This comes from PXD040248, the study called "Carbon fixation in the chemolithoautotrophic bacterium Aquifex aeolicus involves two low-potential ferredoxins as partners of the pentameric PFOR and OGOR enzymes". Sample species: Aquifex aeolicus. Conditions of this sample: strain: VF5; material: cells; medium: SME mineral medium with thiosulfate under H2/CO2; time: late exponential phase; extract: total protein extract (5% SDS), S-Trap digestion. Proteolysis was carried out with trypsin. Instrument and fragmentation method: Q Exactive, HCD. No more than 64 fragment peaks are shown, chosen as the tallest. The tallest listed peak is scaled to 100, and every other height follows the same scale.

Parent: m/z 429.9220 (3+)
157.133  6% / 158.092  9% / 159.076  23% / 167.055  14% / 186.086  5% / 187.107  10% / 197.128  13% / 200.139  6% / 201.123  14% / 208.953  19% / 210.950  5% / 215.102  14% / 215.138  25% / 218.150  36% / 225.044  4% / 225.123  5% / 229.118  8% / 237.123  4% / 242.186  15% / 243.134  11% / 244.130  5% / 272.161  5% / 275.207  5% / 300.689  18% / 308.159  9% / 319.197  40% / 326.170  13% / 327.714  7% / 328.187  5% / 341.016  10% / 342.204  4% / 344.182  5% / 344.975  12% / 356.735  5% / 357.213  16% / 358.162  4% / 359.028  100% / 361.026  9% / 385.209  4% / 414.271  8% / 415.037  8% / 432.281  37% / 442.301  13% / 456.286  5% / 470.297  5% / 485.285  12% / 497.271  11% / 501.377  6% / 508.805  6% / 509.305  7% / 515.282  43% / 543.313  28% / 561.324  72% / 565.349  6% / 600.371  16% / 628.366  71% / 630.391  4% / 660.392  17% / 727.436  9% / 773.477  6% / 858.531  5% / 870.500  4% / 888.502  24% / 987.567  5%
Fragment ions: 218.150 y2 +AK, 319.197 y3 +T, 432.281 y4 +L, 561.324 y5 +E, 660.392 y6 +V, 773.477 y7 +I, 888.502 y8 +D, 508.805 y9++ +K, 565.349 y10++ +L, 159.076 b2 +SA, 272.161 b3 +L, 515.282 b5 +KD, 628.366 b6 +I, 727.436 b7 +V, 485.285 b9++ +EL, 200.139 y2-H2O, 201.123 y2-NH3, 414.271 y4-H2O, 543.313 y5-H2O, 870.500 y8-H2O, 497.271 b5-H2O, 600.371 a6, 197.128 LT-H2O internal, 215.138 LT internal, 225.123 EL-H2O internal, 229.118 DI internal, 242.186 LK internal, 243.134 EL internal, 244.130 KD internal, 326.170 ELT-H2O internal, 328.187 DIV internal, 342.204 IVE internal, 344.182 ELT internal, 357.213 LKD internal, 470.297 LKDI internal, 509.305 y9++ M+1
Candidates, best first:
1) SALKDIVELTAK | 99%
Molecular formula: C57H102N14O19 | Error: -0.3 ppm | Explained intensity: 67% | Bond coverage: 9 of 11 | Species: Aquifex aeolicus | Residues the ladder does not order: S1-A2, A11-K12